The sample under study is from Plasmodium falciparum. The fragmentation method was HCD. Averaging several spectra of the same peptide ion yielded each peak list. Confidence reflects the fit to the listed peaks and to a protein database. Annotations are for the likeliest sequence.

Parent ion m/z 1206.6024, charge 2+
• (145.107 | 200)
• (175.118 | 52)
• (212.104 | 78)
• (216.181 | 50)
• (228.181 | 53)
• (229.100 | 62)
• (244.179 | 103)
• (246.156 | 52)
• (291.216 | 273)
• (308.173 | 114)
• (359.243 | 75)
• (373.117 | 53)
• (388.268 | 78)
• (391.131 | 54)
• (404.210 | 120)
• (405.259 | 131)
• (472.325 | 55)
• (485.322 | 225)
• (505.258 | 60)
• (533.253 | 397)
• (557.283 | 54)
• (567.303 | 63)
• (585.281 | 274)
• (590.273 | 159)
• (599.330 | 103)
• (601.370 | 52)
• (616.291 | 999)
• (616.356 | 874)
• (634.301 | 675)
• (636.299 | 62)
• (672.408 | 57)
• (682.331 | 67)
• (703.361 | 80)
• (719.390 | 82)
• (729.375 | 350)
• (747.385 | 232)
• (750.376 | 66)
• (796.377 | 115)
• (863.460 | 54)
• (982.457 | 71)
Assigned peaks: {"y_1": 291.216, "y_2": 405.259, "y_4": 616.356, "b_1": 308.173, "b_3": 585.281, "b_4": 682.331, "b_5": 796.377, "b_6": 982.457, "y_4-NH3": 599.330, "a_3": 557.283, "intact tag": 145.107}
Peptide candidates:
1. (itraq4)-YYNPNWWSLNNSIPNNK(itraq4) (99%)
Mods: an iTRAQ 4-plex tag on the N-terminus and an iTRAQ 4-plex tag on K17
Formula: C106[13C]6H158N28[15N]2O30
Explained intensity: 34%
Residues the ladder does not order: Y2-N3, W7-I13, P14-N15